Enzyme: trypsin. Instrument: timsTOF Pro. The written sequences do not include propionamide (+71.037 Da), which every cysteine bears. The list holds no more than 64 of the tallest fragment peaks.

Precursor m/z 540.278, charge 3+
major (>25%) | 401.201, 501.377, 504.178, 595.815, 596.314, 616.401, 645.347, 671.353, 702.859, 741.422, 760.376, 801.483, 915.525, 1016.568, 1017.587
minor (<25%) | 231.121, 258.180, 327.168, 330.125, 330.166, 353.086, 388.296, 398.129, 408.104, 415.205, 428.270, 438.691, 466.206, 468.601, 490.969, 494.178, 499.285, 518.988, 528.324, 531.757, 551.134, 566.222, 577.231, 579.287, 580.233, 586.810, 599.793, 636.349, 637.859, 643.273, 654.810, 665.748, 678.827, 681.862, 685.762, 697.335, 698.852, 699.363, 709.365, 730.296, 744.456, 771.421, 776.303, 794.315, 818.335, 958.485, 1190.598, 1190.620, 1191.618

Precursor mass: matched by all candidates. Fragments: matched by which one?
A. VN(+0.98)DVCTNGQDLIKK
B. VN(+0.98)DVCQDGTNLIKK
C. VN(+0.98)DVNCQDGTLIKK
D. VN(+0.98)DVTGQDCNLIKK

Candidate A: VN(+0.98)DVCTNGQDLIKK.

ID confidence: secure, 99%
Fragment ions: 258.180 y2-NH3 | 330.125 b3 | 388.296 y3 | 501.377 y4 | 504.178 internal N(+0.98)DVC | 586.810 y10-H2O^2 | 595.815 y10^2 | 596.314 y10^2 13C | 616.401 y5 | 636.349 y11-H2O^2 | 645.347 y11^2 | 702.859 y12^2 | 744.456 y6 | 760.376 y13^2 | 801.483 y7 | 818.335 b7 | 915.525 y8 | 1016.568 y9 | 1190.620 y10 | 1191.618 y10 13C